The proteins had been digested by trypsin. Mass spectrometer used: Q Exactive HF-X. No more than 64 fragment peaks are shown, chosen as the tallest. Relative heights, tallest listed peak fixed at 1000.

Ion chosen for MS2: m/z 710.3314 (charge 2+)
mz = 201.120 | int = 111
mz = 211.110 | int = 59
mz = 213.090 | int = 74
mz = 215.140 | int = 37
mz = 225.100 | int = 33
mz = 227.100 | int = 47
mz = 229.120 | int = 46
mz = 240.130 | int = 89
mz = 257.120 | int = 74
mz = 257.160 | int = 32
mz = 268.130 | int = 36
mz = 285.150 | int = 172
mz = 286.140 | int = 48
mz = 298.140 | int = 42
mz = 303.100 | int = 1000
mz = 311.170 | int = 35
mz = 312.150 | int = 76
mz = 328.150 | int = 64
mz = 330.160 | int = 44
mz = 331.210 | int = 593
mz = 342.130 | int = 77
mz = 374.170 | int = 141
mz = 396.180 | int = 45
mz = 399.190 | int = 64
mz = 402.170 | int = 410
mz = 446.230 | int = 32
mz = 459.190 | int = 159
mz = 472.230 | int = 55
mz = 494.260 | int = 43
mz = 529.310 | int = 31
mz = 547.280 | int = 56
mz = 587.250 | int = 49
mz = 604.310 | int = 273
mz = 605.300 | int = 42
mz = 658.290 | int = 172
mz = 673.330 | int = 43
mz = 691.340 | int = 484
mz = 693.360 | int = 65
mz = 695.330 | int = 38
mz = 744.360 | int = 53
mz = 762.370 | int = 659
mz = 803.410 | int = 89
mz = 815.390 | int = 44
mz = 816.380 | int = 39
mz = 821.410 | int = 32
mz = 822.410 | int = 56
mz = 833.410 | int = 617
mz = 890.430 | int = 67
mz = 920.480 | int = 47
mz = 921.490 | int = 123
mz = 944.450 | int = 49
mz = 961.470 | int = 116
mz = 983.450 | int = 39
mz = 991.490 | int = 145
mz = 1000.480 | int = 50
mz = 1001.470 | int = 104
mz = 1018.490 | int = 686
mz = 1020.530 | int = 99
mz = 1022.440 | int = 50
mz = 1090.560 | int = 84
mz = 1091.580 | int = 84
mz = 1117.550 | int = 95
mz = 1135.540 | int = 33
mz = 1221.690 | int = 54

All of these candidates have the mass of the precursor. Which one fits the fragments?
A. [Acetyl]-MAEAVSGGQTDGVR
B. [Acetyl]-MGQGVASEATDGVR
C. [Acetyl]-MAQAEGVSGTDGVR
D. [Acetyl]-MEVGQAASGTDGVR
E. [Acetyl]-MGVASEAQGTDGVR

D fits best.

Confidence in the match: 99%
Peak assignments: 331.210: y3, 446.230: y4, 547.280: y5, 604.310: y6, 691.340: y7, 762.370: y8, 833.410: y9, 961.470: y10, 1018.490: y11, 1117.550: y12, 303.100: b2, 402.170: b3, 459.190: b4, 587.250: b5, 658.290: b6, 257.160: y2-NH3, 673.330: y7-H2O, 744.360: y8-H2O, 815.390: y9-H2O, 816.380: y9-NH3, 944.450: y10-NH3, 472.230: y10-H2O^2+, 1000.480: y11-H2O, 1001.470: y11-NH3, 374.170: a3, 229.120: internal EV, 268.130: internal EVG-H2O, 286.140: internal EVG